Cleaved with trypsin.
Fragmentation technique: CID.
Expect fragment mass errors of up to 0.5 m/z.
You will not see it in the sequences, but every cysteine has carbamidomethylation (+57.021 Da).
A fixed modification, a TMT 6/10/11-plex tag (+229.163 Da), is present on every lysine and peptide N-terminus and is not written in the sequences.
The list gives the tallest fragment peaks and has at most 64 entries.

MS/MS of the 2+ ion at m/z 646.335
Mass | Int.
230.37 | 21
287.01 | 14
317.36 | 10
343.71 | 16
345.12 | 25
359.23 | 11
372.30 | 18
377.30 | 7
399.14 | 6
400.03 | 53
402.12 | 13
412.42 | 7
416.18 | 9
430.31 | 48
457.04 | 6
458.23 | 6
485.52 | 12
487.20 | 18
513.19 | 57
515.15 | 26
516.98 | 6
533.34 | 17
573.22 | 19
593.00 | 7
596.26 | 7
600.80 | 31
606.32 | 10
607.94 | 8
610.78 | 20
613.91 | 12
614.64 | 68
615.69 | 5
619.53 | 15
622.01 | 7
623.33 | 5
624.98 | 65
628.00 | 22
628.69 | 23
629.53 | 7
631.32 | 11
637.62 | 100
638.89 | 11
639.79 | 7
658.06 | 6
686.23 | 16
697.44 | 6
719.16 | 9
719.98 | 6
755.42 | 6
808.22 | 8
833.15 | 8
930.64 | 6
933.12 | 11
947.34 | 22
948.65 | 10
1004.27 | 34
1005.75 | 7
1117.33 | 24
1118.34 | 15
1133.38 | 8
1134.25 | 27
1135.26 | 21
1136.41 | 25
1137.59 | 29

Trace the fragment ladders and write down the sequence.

Precursor m/z 646.335, charge 2+, neutral mass 1290.655 Da.

y ladder, read from the C-terminal end, beginning with water plus a proton (19.018):
y(n) 359.23: +340.21 = an open gap
y(n) 606.32: +247.09 = possibly C(+57.02) + S
y(n) 719.16: +112.84 = L/I
y(n) 947.34: +228.18 = possibly D + L/I, or E + V, or M + P, or N + N
Whole peptide (MH+) minus the last y ion: 344.32 = D with the terminal +229.16

b ladder (N-terminus first), start = proton (1.007):
b1 345.12: +344.11 = D with the terminal +229.16
b3 573.22: +228.10 = possibly D + L/I, or E + V, or M + P, or N + N
b4 686.23: +113.01 = L/I
b(n) 1004.27: +318.04 = an open gap
b(n) 1117.33: +113.06 = L/I
Remainder from the last b ion to MH+ minus water: 156.32 = R

b 1004.27 plus y 359.23 differs from the neutral mass plus two protons by 70.83 = A

So far the sequence reads D<gap 228.10>L<gap 247.09>ALR, with masses in place of the unread parts. Leu and Ile weigh the same, so both are written L.

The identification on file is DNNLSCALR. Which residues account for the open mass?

The gap of 228.10 is NN, calculated 228.086.
The gap of 247.09 is SC(cam), calculated 247.063.
The peptide's calculated mass is 1290.655 Da.

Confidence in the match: 0.99
Peaks accounted for: b1 345.12; y3 359.23; b3 573.22; y5 606.32; precursor-18^2+ 637.62; b4 686.23; y6 719.16; b5-18 755.42; y8 947.34; b7 1004.27; b8 1117.33; b8 M+1 1118.34